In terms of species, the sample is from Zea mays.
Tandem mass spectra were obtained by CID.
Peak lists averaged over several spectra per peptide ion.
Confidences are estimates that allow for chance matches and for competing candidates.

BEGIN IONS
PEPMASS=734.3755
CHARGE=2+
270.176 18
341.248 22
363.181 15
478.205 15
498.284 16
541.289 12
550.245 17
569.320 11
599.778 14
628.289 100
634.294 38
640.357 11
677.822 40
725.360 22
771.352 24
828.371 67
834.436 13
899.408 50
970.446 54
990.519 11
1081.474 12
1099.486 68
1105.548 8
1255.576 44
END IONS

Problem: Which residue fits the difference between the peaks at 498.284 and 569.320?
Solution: Subtraction gives 71.036, which matches the residue mass of alanine (A) (71.037).

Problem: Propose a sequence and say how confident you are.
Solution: LVGVEAAGHGVDTDK (99%)

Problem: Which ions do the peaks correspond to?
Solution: 363.181: y3+; 478.205: y4+; 634.294: y6+; 771.352: y7+; 828.371: y8+; 899.408: y9+; 970.446: y10+; 1099.486: y11+; 550.245: y11++; 599.778: y12++; 1255.576: y13+; 628.289: y13++; 677.822: y14++; 270.176: b3+; 498.284: b5+; 569.320: b6+; 640.357: b7+; 834.436: b9+; 990.519: b11+; 1105.548: b12+; 1081.474: y11-H2O+; 725.360: precursor-H2O++

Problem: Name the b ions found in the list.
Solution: b3, b5, b6, b7, b9, b11 and b12.

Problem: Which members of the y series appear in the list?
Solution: y3, y4, y6, y7, y8, y9, y10, y11, y12, y13 and y14.